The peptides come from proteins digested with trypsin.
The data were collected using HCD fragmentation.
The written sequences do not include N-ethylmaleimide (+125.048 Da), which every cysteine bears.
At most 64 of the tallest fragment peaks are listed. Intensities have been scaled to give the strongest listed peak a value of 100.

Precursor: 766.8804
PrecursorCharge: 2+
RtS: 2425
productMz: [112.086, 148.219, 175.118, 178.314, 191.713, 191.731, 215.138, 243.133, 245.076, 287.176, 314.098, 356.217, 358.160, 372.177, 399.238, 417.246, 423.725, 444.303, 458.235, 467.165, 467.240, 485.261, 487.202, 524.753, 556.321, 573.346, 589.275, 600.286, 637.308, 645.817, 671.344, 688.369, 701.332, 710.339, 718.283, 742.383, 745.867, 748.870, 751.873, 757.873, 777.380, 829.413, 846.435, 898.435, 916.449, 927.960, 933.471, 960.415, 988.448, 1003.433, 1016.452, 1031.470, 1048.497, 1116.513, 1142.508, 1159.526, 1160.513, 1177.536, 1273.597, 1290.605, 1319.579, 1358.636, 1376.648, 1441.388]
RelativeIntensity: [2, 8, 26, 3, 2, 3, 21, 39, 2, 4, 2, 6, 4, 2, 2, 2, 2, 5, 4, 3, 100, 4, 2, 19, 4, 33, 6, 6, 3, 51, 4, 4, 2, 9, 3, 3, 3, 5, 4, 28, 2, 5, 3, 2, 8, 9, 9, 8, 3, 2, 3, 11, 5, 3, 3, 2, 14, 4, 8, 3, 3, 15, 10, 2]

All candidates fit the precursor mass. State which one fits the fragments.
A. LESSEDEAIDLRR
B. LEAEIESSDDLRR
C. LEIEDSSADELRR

Which one? C, LEIEDSSADELRR. Count the b and y ions that match: 7 for A, 7 for B and 20 for C.

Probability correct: 99%
Explained peaks: 175.12 = y1; 444.30 = y3; 573.35 = y4; 688.37 = y5; 846.44 = y7; 423.73 = y7^2+; 933.47 = y8; 467.24 = y8^2+; 1048.50 = y9; 524.75 = y9^2+; 1177.54 = y10; 589.28 = y10^2+; 645.82 = y11^2+; 710.34 = y12^2+; 243.13 = b2; 356.22 = b3; 485.26 = b4; 600.29 = b5; 960.42 = b9; 1358.64 = b12; 556.32 = y4-17; 671.34 = y5-17; 742.38 = y6-17; 829.41 = y7-17; 916.45 = y8-17; 458.24 = y8-18^2+; 1031.47 = y9-17; 1159.53 = y10-18; 1160.51 = y10-17; 1273.60 = y11-17; 637.31 = y11-17^2+; 701.33 = y12-18^2+; 215.14 = a2; 757.87 = prec-18^2+; 245.08 = internal ED; 358.16 = internal IED; 372.18 = internal EIE; 487.20 = internal EIED; 112.09 = immonium R-17